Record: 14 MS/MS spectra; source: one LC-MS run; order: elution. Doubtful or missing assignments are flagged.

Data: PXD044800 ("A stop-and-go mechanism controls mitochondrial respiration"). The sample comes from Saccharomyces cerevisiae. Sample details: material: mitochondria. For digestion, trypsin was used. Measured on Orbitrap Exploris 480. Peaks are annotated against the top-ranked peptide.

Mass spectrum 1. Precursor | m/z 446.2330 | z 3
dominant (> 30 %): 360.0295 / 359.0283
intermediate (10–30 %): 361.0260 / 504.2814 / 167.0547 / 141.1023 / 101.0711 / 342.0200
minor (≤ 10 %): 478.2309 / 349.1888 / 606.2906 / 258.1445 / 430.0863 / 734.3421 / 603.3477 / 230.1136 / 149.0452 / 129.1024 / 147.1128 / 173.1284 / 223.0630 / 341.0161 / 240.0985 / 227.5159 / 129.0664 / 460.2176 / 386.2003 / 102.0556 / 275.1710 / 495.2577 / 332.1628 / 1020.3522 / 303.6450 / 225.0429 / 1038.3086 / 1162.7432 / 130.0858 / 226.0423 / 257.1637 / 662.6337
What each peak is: {"147.11": "y1 +K", "275.17": "y2 +Q", "504.28": "y4 +TQ", "603.35": "y5 +V", "349.19": "b2 +K(cam)Y", "478.23": "b3 +E", "606.29": "b4 +Q", "303.65": "b4 2+", "734.34": "b5 +Q", "129.10": "y1-H2O", "130.09": "y1-NH3", "257.16": "y2-H2O", "258.14": "y2-NH3", "386.20": "y3-NH3", "332.16": "b2-NH3", "460.22": "b3-H2O", "101.07": "imm Q", "102.06": "imm E"}
Assignment: K(cam)YEQQVTQQK [55%] / (cam)-KYEQQVTQQK [20%]

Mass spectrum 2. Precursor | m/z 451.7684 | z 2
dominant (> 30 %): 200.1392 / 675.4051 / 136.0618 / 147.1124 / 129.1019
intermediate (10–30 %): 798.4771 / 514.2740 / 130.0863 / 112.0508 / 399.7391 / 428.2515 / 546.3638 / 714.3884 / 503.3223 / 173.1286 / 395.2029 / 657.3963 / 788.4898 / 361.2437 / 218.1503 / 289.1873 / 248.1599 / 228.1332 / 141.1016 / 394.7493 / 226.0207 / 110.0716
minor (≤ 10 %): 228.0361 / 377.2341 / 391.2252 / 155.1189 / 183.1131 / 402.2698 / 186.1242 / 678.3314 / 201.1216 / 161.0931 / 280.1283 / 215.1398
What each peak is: {"147.11": "y1 +K", "248.16": "y2 +T", "361.24": "y3 +I", "546.36": "y4 +K(cam)", "675.41": "y5 +E", "788.49": "y6 +I", "394.75": "y6 2+", "228.13": "b2 +NI", "129.10": "y1-H2O", "130.09": "y1-NH3", "657.40": "y5-H2O", "200.14": "a2", "215.14": "internal-IT", "428.25": "internal-IEK(cam)"}
Assignment: NIEK(cam)ITK [75%]

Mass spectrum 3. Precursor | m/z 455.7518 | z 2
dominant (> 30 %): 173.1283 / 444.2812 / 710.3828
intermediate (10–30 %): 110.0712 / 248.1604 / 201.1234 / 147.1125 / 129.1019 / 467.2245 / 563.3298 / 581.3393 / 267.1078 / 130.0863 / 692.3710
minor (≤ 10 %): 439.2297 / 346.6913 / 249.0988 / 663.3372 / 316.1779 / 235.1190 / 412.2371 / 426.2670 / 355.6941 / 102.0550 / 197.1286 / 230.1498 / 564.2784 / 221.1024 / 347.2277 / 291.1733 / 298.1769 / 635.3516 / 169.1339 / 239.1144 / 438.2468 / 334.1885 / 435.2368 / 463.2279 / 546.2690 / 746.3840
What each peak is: {"147.11": "y1 +K", "248.16": "y2 +T", "347.23": "y3 +V", "444.28": "y4 +P", "581.34": "y5 +H", "291.17": "y5 2+", "710.38": "y6 +E", "355.69": "y6 2+", "412.24": "y7 2+ +L", "201.12": "b2 +SL", "467.22": "b4 +EH", "564.28": "b5 +P", "129.10": "y1-H2O", "130.09": "y1-NH3", "230.15": "y2-H2O", "426.27": "y4-H2O", "563.33": "y5-H2O", "692.37": "y6-H2O", "346.69": "y6-H2O 2+", "546.27": "b5-H2O", "746.38": "b7-H2O", "173.13": "a2", "439.23": "a4", "169.13": "internal-PV-CO", "197.13": "internal-PV", "235.12": "internal-HP", "239.11": "internal-EH-CO", "249.10": "internal-EH-H2O", "267.11": "internal-EH", "298.18": "internal-PVT", "334.19": "internal-HPV", "435.24": "internal-HPVT", "463.23": "internal-EHPV", "102.06": "imm E", "110.07": "imm H"}
Assignment: SLEHPVTK [99%]
Chemical formula: C40H67N11O13
Cleavage: one end was not made by the enzyme

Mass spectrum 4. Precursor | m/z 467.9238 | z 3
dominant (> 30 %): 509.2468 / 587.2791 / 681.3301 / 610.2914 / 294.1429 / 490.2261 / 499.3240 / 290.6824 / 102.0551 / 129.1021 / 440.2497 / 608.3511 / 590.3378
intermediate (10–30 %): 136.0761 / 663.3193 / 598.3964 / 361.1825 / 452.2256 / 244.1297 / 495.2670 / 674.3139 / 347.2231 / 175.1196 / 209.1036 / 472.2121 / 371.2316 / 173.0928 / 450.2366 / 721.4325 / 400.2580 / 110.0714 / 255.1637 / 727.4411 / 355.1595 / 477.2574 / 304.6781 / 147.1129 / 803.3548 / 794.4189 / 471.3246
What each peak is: {"175.12": "y1 +R", "452.23": "y4 +GYG", "509.25": "y5 +G", "610.29": "y6 +T", "681.33": "y7 +A", "794.42": "y8 +I", "209.10": "b2 +AH", "495.27": "b4 +K(cam)T", "608.35": "b5 +I", "304.68": "b5 2+", "721.43": "b6 +I", "663.32": "y7-H2O", "477.26": "b4-H2O", "590.34": "b5-H2O", "173.09": "internal-AT", "400.26": "internal-K(cam)TI", "110.07": "imm H", "136.08": "imm Y"}
Assignment: AHK(cam)TIIATGGYGR [65%]

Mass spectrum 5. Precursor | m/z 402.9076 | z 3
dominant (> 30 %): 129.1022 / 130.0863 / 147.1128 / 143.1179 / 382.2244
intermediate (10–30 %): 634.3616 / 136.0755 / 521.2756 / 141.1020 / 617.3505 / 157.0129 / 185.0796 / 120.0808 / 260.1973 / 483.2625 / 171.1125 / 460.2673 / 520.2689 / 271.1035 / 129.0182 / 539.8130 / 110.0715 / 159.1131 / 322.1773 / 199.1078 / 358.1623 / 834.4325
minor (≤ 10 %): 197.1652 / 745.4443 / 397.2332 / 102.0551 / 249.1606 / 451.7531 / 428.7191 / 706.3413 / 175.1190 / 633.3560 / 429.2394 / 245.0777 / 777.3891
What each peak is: {"147.11": "y1 +K", "260.20": "y2 +I", "617.35": "y5 +DEI", "483.26": "y7 2+ +YK(cam)", "539.81": "y8 2+ +L", "834.43": "b6", "129.10": "y1-H2O", "130.09": "y1-NH3", "397.23": "parent-NH3 3+", "358.16": "internal-DEI", "102.06": "imm E", "136.08": "imm Y"}
Assignment: KLYK(cam)DEIIK [55%]

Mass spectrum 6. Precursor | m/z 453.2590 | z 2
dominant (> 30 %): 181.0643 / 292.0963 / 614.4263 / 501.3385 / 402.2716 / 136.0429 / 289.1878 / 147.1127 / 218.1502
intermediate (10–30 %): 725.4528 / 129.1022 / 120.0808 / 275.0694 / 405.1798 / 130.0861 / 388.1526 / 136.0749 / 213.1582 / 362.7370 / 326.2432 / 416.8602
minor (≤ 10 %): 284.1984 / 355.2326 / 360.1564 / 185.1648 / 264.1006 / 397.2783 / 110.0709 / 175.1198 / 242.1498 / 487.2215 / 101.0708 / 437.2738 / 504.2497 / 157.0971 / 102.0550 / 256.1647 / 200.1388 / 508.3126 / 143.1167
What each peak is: {"147.11": "y1 +K", "218.15": "y2 +A", "289.19": "y3 +A", "402.27": "y4 +L", "501.34": "y5 +V", "614.43": "y6 +L", "292.10": "b2 +M(diox)Q", "405.18": "b3 +L", "504.25": "b4 +V", "129.10": "y1-H2O", "130.09": "y1-NH3", "200.14": "y2-H2O", "725.45": "y7-NH3", "275.07": "b2-NH3", "388.15": "b3-NH3", "487.22": "b4-NH3", "136.04": "a1", "264.10": "a2", "185.16": "internal-LV-CO", "213.16": "internal-LV", "242.15": "internal-QL", "256.16": "internal-LAA", "284.20": "internal-VLA", "326.24": "internal-LVL", "355.23": "internal-VLAA", "397.28": "internal-LVLA", "101.07": "imm Q"}
Assignment: M(diox)QLVLAAK [90%]
Chemical formula: C39H72N10O12S

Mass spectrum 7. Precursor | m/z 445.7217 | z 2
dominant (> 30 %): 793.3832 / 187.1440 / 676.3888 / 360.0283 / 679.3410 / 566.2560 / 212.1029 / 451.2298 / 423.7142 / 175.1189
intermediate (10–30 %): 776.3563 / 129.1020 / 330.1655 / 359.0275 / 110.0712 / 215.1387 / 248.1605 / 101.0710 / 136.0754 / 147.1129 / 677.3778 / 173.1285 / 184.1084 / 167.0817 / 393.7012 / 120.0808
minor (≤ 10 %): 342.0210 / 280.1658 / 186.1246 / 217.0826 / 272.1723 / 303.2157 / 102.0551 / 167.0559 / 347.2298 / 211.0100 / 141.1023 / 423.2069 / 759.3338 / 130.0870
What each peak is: {"175.12": "y1 +R", "451.23": "y3 +FE", "566.26": "y4 +D", "679.34": "y5 +I", "793.38": "y6 +N", "212.10": "b2 +PN", "776.36": "y6-NH3", "184.11": "a2", "102.06": "imm E", "120.08": "imm F"}
Assignment: PNIDFER [99%]
Chemical formula: C39H59N11O13
Cleavage: one end was not made by the enzyme

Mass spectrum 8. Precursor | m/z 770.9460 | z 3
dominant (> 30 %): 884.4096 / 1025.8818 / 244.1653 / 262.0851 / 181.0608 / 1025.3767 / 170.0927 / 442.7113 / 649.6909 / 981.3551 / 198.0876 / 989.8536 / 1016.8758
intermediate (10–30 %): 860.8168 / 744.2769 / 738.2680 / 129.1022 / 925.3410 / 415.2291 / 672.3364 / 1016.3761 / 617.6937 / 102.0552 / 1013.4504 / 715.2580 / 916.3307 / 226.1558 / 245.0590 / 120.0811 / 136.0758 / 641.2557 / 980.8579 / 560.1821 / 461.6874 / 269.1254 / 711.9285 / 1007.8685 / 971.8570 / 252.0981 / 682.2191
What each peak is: {"244.17": "y2 +PK", "415.23": "y4 +GN", "672.34": "y6 +EQ", "884.41": "y8 +PD", "442.71": "y8 2+", "1013.45": "y9 +E", "860.82": "y14 2+", "925.34": "y15 2+ +E", "989.85": "y16 2+ +E", "1025.38": "y17 2+ +A", "262.09": "b2 +NM(ox)", "738.27": "b6", "129.10": "y1-H2O", "226.16": "y2-H2O", "916.33": "y15-H2O 2+", "980.86": "y16-H2O 2+", "1016.38": "y17-H2O 2+", "198.09": "b2-CH4SO", "245.06": "b2-NH3", "269.13": "b3-CH4SO", "641.26": "internal-PDEQGN", "102.06": "imm E", "120.08": "imm F", "136.08": "imm Y", "981.36": "y16-H2O 2+ 13C", "1016.88": "y17-H2O 2+ 13C", "1025.88": "y17 2+ 13C"}
Assignment: NM(ox)AEEFEYDDEPDEQGNPK with a calcium ion in place of two protons (+37.947 Da) (unlocalised) [90%]

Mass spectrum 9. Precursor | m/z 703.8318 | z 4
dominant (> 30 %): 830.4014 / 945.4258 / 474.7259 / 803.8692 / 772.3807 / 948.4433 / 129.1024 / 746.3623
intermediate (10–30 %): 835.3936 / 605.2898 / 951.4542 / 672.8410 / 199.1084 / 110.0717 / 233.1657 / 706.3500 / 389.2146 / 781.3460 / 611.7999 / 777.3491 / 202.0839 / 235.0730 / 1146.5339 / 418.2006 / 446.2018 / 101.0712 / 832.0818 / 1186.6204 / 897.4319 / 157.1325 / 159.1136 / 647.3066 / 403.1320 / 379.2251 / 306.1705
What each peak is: -
Assignment: not identified

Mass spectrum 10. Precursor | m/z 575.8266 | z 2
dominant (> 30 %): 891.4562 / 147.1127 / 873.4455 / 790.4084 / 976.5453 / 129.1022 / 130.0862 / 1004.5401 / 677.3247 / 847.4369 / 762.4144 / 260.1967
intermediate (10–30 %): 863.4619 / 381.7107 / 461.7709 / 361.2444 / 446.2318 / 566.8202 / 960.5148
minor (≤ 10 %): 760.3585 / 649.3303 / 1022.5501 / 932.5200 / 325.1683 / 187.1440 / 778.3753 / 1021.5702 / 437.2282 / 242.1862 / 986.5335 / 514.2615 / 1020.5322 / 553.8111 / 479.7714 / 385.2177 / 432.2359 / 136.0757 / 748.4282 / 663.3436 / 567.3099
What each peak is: {"147.11": "y1 +K", "260.20": "y2 +L", "361.24": "y3 +T", "461.77": "y7 2+", "385.22": "b3 +LDR", "514.26": "b4 +E", "677.32": "b5 +Y", "790.41": "b6 +I", "891.46": "b7 +T", "446.23": "b7 2+", "1004.54": "b8 +L", "129.10": "y1-H2O", "130.09": "y1-NH3", "242.19": "y2-H2O", "748.43": "y6-H2O", "1020.53": "y8-NH3", "873.45": "b7-H2O", "437.23": "b7-H2O 2+", "986.53": "b8-H2O", "649.33": "a5", "762.41": "a6", "863.46": "a7", "976.55": "a8", "566.82": "parent-H2O 2+", "567.31": "parent-NH3 2+", "136.08": "imm Y"}
Assignment: LDREYITLK [99%]
Chemical formula: C52H87N13O16
Cleavage: one end was not made by the enzyme

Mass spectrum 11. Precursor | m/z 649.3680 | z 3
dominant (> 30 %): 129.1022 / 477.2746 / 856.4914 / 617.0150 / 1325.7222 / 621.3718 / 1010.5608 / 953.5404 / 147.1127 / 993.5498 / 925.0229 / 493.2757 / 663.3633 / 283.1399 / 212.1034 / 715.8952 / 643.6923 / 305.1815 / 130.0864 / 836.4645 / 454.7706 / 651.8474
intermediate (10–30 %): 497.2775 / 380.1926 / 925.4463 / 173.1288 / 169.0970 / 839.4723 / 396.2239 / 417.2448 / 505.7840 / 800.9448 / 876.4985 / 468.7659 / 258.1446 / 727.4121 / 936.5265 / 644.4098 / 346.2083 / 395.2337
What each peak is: {"147.11": "y1 +K", "346.21": "y3 +AQ", "417.24": "y4 +A", "644.41": "y6 +KV", "856.49": "y8 +PD", "953.54": "y9 +P", "477.27": "y9 2+", "1010.56": "y10 +G", "505.78": "y10 2+", "1325.72": "y13 +PAF", "663.36": "y13 2+", "727.41": "y14 2+ +K", "876.50": "y17 2+ +NAL", "925.02": "y18 2+ +P", "617.02": "y18 3+", "380.19": "b4", "493.28": "b5 +L", "621.37": "b6 +K", "395.23": "b8 2+ +PA", "936.53": "b9 +F", "468.77": "b9 2+", "993.55": "b10 +G", "497.28": "b10 2+", "651.85": "b13 2+ +PPD", "715.90": "b14 2+ +K", "800.94": "b16 2+ +VA", "836.46": "b17 2+ +A", "129.10": "y1-H2O", "130.09": "y1-NH3", "258.14": "y2-NH3", "643.69": "parent-NH3 3+", "169.10": "internal-PA", "212.10": "internal-PN", "283.14": "internal-PNA", "396.22": "internal-PNAL"}
Assignment: PPNALKPAFGPPDKVAAQK [99%]
Chemical formula: C90H144N24O24
Cleavage: one end was not made by the enzyme

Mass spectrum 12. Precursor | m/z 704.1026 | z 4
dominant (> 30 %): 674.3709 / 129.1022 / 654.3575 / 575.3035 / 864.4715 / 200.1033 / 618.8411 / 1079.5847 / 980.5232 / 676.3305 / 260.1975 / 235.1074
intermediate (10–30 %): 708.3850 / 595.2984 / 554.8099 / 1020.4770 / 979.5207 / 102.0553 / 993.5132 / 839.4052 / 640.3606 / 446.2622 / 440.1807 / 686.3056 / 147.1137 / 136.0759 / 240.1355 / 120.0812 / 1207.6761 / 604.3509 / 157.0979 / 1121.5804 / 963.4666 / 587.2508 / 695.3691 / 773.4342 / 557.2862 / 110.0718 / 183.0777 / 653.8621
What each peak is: {"147.11": "y1 +K", "260.20": "y2 +L", "446.26": "y4 +AD", "575.30": "y5 +E", "674.37": "y6 +V", "773.43": "y7 +V", "676.33": "b6", "839.41": "b7 +Y", "963.47": "b17 2+", "1020.48": "b18 2+ +N", "129.10": "y1-H2O", "557.29": "y5-H2O", "235.11": "a2", "102.06": "imm E", "120.08": "imm F", "136.08": "imm Y"}
Assignment: DFADKVYTKENLEVSGENVVEADLK picked at isotope +1 [90%]
Chemical formula: C123H194N30O45

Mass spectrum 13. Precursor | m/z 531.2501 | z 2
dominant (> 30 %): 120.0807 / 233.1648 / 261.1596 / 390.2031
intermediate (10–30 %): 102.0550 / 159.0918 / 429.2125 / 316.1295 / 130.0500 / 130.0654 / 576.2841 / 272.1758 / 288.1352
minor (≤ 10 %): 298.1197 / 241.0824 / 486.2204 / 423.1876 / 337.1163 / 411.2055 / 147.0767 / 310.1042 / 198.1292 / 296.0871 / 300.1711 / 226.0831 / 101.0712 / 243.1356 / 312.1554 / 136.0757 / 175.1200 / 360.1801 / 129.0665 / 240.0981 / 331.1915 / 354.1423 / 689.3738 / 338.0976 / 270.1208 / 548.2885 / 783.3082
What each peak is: {"147.08": "y1 +Q", "486.22": "y4 +LN(-nh3)E", "261.16": "b2 +FL", "390.20": "b3 +E", "576.28": "b4 +W", "689.37": "b5 +L", "129.07": "y1-H2O", "130.05": "y1-NH3", "233.16": "a2", "548.29": "a4", "243.14": "internal-LE", "272.18": "internal-WL-CO", "288.14": "internal-EW-CO", "298.12": "internal-EW-H2O", "300.17": "internal-WL", "316.13": "internal-EW", "411.21": "internal-LEW-H2O", "429.21": "internal-LEW", "101.07": "imm Q", "102.06": "imm E", "120.08": "imm F", "159.09": "imm W"}
Assignment: FLEWLN(-nh3)EQ [40%] / FLEWLNEQ(-nh3) [25%]

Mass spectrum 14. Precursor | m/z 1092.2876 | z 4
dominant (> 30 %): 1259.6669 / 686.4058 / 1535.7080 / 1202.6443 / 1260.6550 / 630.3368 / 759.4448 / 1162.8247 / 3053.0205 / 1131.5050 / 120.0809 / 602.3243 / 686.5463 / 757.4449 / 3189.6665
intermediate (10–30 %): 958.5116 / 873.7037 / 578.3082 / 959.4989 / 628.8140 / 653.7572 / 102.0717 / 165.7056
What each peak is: {"686.41": "y6", "757.44": "y7 +A", "958.51": "y9 +SN", "1202.64": "y11 +PF", "1259.67": "y12 +G", "630.34": "y12 2+", "120.08": "imm F"}
Assignment: EFLQNYHQM(ox)DVLPSWETSC(cam)IGLISGAIGPFSNAPLDTIK picked at isotope +1 [40%] / EFLQNYHQMDVLPSW(ox)ETSC(cam)IGLISGAIGPFSNAPLDTIK picked at isotope +1 [10%]